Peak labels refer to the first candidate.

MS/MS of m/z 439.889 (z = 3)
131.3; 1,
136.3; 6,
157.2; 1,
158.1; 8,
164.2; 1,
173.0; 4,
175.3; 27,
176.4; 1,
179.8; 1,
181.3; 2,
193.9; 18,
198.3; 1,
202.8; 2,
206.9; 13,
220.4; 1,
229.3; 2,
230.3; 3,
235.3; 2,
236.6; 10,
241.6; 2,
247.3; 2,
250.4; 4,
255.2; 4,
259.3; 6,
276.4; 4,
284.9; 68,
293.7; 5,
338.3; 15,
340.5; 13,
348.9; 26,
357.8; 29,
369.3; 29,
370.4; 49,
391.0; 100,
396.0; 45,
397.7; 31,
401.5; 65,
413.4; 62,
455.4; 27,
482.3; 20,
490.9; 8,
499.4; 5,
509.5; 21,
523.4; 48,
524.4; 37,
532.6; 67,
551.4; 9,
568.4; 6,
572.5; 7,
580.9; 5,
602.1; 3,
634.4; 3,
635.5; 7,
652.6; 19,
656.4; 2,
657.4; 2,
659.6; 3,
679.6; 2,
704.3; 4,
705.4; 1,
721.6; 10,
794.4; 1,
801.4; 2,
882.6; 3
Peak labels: y1 +R = 175.3, y2 +Y = 338.3, y5 +QDA = 652.6, b1 2+ +[TMT6plex]-R = 193.9, b2 +L = 499.4, b2 2+ = 250.4, b4 2+ +S[Phospho]Q = 397.7, b5 2+ +D = 455.4, b6 2+ +A = 490.9, b7 2+ +Y = 572.5, y1-NH3 = 158.1, y6-H3PO4 = 721.6, y6-H2O 2+ = 401.5, b3-H3PO4 2+ = 284.9, b4-H3PO4 2+ = 348.9, b6-H3PO4 = 882.6, b7-H3PO4 2+ = 523.4, Imm-Y = 136.3
Best hit: [TMT6plex]-RLS[Phospho]QDAYR - very high, 99%
PTMs: a TMT 6/10/11-plex tag on the N-terminus and phosphorylation on S3
Calculated monoisotopic mass: 1316.6441 Da
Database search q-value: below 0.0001
Neutral mass: 1316.645 Da
Residues whose order the peaks leave open: none

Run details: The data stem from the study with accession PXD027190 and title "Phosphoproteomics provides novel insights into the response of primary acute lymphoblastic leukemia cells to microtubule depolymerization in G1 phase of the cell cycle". In terms of species, the sample is from Homo sapiens. The study asks which protein expression and phosphorylation changes follow microtubule depolymerization by vincristine in G1-phase primary acute lymphoblastic leukemia cells. Elutriated G1 cells were treated with vehicle or vincristine for 12 h, with or without palbociclib pretreatment to block death induction, in biological triplicate and measured by TMT-multiplexed phosphoproteomics and total proteomics. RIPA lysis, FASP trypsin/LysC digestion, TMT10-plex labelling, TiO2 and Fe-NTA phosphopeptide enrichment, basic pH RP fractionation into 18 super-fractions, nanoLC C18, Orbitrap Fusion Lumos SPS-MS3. Sample details: strain: ALL-5 primary acute lymphoblastic leukemia cells; material: cells (G1 phase, elutriated); health: acute lymphoblastic leukemia; medium: Iscove's Modified Dulbecco's Medium with supplements; extract: phosphopeptide enriched (TiO2 and Fe-NTA). Digestion enzyme: trypsin. Mass spectrometer used: Orbitrap Fusion Lumos. Fragments were measured at unit resolution, so match them within 0.5 m/z.